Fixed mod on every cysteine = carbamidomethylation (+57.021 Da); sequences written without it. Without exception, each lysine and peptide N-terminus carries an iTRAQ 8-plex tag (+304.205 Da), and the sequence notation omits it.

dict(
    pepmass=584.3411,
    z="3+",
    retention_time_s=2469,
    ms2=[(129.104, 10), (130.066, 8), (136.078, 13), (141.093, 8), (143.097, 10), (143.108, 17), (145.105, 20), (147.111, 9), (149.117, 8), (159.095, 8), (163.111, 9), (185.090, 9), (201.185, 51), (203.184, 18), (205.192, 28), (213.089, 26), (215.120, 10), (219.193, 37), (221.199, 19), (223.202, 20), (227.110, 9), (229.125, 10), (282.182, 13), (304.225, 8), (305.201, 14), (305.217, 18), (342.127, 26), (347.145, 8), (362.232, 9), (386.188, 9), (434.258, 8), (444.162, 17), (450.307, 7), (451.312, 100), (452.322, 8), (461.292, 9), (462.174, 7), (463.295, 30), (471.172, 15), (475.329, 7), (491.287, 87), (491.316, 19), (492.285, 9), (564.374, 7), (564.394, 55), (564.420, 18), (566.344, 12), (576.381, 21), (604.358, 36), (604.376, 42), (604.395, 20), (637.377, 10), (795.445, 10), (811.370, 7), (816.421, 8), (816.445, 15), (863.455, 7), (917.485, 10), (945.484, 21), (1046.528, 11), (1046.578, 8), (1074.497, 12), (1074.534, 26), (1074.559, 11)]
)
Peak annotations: 451.312 y1 +K | 564.394 y2 +L | 491.287 b1 +W | 604.376 b2 +L | 816.445 b4 +PD | 945.484 b5 +E | 1074.534 b6 +E | 463.295 a1 | 576.381 a2 | 917.485 a5 | 1046.528 a6 | 342.127 internal-PDE
Rank 1: WLPDEEILK
P(correct): 99%
Modifications: only the fixed ones
Chemical formula: C68[13C]14H131N17[15N]2O22
Monoisotopic mass: 1750.0126 Da
Mass error: -6.4 ppm
Neutral mass: 1750.001 Da

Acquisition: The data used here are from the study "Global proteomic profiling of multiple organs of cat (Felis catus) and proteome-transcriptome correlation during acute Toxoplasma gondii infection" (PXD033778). The specimen is from Felis catus. Sample conditions: time: 7 days post-infection. Enzyme used for proteolysis: trypsin. Data acquired on TripleTOF 5600.